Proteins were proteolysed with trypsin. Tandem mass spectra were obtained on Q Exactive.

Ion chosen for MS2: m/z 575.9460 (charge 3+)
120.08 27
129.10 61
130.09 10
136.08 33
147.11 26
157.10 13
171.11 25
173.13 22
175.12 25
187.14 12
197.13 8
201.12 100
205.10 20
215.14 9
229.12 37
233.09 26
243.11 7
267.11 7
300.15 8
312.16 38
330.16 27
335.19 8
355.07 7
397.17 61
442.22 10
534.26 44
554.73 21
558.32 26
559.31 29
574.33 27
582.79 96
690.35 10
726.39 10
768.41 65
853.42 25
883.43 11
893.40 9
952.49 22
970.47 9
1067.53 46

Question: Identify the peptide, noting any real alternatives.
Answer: DLTMTPPSN(deam)GHGALSAR
Confidence: confident, 99%

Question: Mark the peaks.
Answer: y1 175.12 | internal-LT-CO 187.14 | internal-LT-H2O 197.13 | a2 201.12 | internal-TM-CO 205.10 | internal-LT 215.14 | b2 229.12 | internal-TM 233.09 | b3-H2O 312.16 | b3 330.16 | internal-PPSN(deam) 397.17 | y9 2+ 442.22 | y11 2+ 534.26 | y6 574.33 | y12 2+ 582.79 | y8 768.41 | y9 883.43 | y10 970.47 | y11 1067.53

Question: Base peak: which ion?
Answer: The peak at m/z 201.12 comes from a2, that is, the first 2 residues (DL), charge 1+, minus CO.

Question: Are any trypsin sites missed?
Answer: No, none.

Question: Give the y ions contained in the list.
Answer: y1, y6, y8, y9, y10, y11 and y12.